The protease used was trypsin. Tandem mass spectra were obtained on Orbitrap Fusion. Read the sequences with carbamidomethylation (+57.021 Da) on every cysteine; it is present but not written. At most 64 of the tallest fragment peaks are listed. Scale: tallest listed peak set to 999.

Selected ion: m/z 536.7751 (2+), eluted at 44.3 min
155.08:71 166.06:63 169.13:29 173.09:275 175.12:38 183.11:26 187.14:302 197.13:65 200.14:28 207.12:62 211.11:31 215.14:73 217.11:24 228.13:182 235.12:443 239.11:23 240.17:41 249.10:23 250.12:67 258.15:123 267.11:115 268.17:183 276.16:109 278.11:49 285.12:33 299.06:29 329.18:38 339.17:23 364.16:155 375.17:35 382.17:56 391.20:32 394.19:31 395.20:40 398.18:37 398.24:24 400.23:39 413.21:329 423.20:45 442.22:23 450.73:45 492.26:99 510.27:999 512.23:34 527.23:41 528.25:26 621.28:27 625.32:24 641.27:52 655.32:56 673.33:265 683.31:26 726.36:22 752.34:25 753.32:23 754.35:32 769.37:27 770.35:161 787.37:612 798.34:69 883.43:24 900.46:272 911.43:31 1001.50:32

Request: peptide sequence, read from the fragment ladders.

A neutral mass of 1071.536 Da follows from the precursor at m/z 536.7751 with charge 2+.

y ladder (C-terminus first), start = water + proton (19.018):
y2 276.16: +257.14 = a gap that may be E + K, or R + T (this step gives no order)
y3 413.21: +137.05 = H
y4 510.27: +97.06 = P
y5 673.33: +163.06 = Y
y6 787.37: +114.04 = N
y7 900.46: +113.09 = L/I
y8 1001.50: +101.04 = T
Interval from the last y ion to the full peptide (MH+): 71.04 = A

So far the sequence reads ATLNYPH[257.14 Da], with masses in place of the unread parts. Leu and Ile weigh the same, so both are written L.

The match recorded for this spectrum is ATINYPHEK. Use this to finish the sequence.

257.14 Da is EK, whose residues add up to 257.138.
The whole peptide comes to 1071.535 Da, against 1071.536 measured.

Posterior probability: 0.99
Assigned peaks: b2-H2O at 155.08, b2 at 173.09, int(TI-CO) at 187.14, int(TI-H2O) at 197.13, int(IN-CO) at 200.14, int(PH-CO) at 207.12, int(TI) at 215.14, int(IN) at 228.13, int(PH) at 235.12, int(HE-CO) at 239.11, int(HE-H2O) at 249.10, int(NY-CO) at 250.12, y2-H2O at 258.15, int(HE) at 267.11, b3-H2O at 268.17, y2 at 276.16, int(NY) at 278.11, int(TIN) at 329.18, int(PHE) at 364.16, int(NYP) at 375.17, int(INY) at 391.20, y6++ at 394.19, y3-H2O at 395.20, int(YPH) at 398.18, y3 at 413.21, y7-NH3++ at 442.22, y7++ at 450.73, y4-H2O at 492.26, y4 at 510.27, int(NYPH) at 512.23, int(YPHE) at 527.23, y5-H2O at 655.32, y5 at 673.33, y6-H2O at 769.37, y6-NH3 at 770.35, y6 at 787.37, y7-NH3 at 883.43, y7 at 900.46, y8 at 1001.50